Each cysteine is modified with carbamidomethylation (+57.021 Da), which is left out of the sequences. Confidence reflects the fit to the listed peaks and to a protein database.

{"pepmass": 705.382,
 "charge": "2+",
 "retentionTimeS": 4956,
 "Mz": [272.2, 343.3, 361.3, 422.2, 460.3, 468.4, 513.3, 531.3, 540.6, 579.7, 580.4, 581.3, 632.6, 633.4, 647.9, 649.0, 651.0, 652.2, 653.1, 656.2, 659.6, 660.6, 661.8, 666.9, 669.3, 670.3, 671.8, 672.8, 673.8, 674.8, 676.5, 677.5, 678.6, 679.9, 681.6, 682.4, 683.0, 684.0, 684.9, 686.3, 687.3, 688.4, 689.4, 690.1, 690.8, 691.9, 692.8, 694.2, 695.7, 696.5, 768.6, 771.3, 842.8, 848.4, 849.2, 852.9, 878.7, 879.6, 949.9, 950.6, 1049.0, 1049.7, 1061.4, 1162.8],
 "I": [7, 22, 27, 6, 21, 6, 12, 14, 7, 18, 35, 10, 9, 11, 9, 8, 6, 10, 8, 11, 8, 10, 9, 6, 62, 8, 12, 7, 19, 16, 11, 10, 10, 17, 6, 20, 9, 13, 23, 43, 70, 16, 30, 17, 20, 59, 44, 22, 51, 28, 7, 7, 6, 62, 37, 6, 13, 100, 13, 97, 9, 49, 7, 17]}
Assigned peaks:
468.4,y4
879.6,y7
950.6,y8
1049.7,y9
1162.8,y10
361.3,b3
460.3,b4
531.3,b5
343.3,b3-H2O
513.3,b5-H2O
Top candidate: CSIVAPQWLTTK[Label:13C(6)]
Confidence: 75%

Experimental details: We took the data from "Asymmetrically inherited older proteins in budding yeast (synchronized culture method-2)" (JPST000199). Sample from Saccharomyces cerevisiae. Sample conditions: run type: fraction series; material: daughter cells; time: one synchronized cell cycle from virgin G1 cells; fraction: 19. Digestion protease: trypsin. What were the spectra measured on? LTQ Orbitrap. Fragment m/z values are accurate only to about 0.5.